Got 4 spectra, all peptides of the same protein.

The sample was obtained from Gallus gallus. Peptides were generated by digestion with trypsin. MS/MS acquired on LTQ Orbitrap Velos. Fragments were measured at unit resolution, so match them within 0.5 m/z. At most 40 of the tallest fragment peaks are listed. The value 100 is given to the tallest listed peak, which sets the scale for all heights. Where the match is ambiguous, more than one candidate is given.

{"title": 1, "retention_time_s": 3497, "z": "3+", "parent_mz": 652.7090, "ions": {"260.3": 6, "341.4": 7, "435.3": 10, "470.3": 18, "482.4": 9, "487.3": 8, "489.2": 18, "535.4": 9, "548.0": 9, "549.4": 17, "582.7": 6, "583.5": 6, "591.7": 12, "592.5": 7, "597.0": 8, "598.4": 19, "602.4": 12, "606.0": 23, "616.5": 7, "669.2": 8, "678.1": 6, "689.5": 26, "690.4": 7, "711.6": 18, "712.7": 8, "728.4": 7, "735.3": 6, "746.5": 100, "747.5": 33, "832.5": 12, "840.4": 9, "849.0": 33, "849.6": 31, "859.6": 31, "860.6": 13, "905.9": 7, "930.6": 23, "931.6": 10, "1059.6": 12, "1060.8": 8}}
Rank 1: RAIEKLSVEALGSLGGDLK
Estimated confidence: almost certain
Competing matches: none close
Peak assignments:
260.3,y2
341.4,b3
470.3,b4
489.2,y5
549.4,b10++
597.0,b11-H2O++
598.4,b5
602.4,y6
606.0,b11++
678.1,b13++
689.5,y7
690.4,y7 isotope
711.6,b6
712.7,b6 isotope
728.4,y8-H2O
746.5,y8
747.5,y8 isotope
849.0,b17++
859.6,y9
860.6,y9 isotope
905.9,b18++
930.6,y10
931.6,y10 isotope
1059.6,y11
1060.8,y11 isotope

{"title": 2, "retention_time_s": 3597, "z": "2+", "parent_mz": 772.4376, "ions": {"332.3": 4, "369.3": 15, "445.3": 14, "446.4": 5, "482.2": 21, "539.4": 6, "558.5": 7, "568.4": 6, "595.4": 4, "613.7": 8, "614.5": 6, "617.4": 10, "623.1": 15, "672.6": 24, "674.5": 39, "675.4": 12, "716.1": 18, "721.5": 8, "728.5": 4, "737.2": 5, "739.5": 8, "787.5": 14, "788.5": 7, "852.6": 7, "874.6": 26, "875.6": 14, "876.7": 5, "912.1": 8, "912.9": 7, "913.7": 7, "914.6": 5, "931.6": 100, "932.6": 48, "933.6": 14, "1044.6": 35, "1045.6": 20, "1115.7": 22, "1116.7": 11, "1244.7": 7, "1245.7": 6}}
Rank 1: LSVEALGSLGGDLKGK
Estimated confidence: almost certain
Competing matches: none close
Peak assignments:
332.3,y3
445.3,y4
446.4,y4 isotope
482.2,b5-H2O
558.5,y12++
595.4,b6-H2O
617.4,y6
623.1,y13++
672.6,y14++
674.5,y7
675.4,y7 isotope
716.1,y15++
739.5,b8-H2O
787.5,y8
788.5,y8 isotope
852.6,b9-H2O
874.6,y9
875.6,y9 isotope
913.7,y10-H2O
931.6,y10
932.6,y10 isotope
1044.6,y11
1045.6,y11 isotope
1115.7,y12
1116.7,y12 isotope
1244.7,y13
1245.7,y13 isotope

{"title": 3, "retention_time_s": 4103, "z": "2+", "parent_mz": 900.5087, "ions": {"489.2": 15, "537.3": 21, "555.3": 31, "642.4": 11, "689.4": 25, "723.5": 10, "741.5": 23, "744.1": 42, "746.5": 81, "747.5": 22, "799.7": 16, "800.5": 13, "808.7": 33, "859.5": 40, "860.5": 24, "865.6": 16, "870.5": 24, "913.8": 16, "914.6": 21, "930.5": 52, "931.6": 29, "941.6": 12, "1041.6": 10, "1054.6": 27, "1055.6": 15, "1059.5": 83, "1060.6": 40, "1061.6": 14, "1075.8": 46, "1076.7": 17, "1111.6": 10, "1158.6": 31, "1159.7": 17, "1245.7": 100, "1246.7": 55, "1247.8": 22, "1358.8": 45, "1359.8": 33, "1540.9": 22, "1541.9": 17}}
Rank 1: AIEKLSVEALGSLGGDLK
Estimated confidence: almost certain
Competing matches: none close
Peak assignments:
489.2,y5
537.3,b5-H2O
555.3,b5
642.4,b6
689.4,y7
723.5,b7-H2O
741.5,b7
744.1,y15++
746.5,y8
747.5,y8 isotope
799.7,y16-H2O++
808.7,y16++
859.5,y9
860.5,y9 isotope
870.5,b8
930.5,y10
931.6,y10 isotope
941.6,b9
1041.6,y11-H2O
1054.6,b10
1055.6,b10 isotope
1059.5,y11
1060.6,y11 isotope
1111.6,b11
1158.6,y12
1159.7,y12 isotope
1245.7,y13
1246.7,y13 isotope
1358.8,y14
1359.8,y14 isotope
1540.9,b16
1541.9,b16 isotope

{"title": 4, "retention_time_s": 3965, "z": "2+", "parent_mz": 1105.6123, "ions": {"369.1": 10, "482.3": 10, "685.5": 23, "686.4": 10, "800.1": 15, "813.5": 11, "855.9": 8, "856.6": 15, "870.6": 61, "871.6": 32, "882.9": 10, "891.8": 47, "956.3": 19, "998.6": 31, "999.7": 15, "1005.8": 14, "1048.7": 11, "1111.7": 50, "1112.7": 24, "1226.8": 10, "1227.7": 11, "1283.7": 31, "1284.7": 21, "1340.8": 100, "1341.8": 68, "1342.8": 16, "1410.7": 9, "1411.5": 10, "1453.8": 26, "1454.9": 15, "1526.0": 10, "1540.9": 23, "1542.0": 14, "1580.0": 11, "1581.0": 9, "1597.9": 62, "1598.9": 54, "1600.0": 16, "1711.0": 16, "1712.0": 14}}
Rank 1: LSVEALGSLGGDLKGKYYALR
Estimated confidence: almost certain
Competing matches: none close
Peak assignments:
482.3,b5-H2O
685.5,y5
686.4,y5 isotope
813.5,y6
870.6,y7 or b9
891.8,y17++
956.3,y18++
998.6,y8
999.7,y8 isotope
1005.8,y19++
1111.7,y9
1112.7,y9 isotope
1226.8,y10
1283.7,y11
1284.7,y11 isotope
1340.8,y12
1341.8,y12 isotope
1453.8,y13
1454.9,y13 isotope
1526.0,b16
1540.9,y14
1542.0,y14 isotope
1580.0,y15-H2O
1581.0,y15-H2O isotope
1597.9,y15
1598.9,y15 isotope
1711.0,y16
1712.0,y16 isotope

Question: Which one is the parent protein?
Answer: Creatine kinase B-type (CKB, P05122).

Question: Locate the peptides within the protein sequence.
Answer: RAIEKLSVEALGSLGGDLK (152-170), AIEKLSVEALGSLGGDLK (153-170), LSVEALGSLGGDLKGK (157-172), LSVEALGSLGGDLKGKYYALR (157-177).

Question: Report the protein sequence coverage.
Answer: 26 out of 381 residues (7%).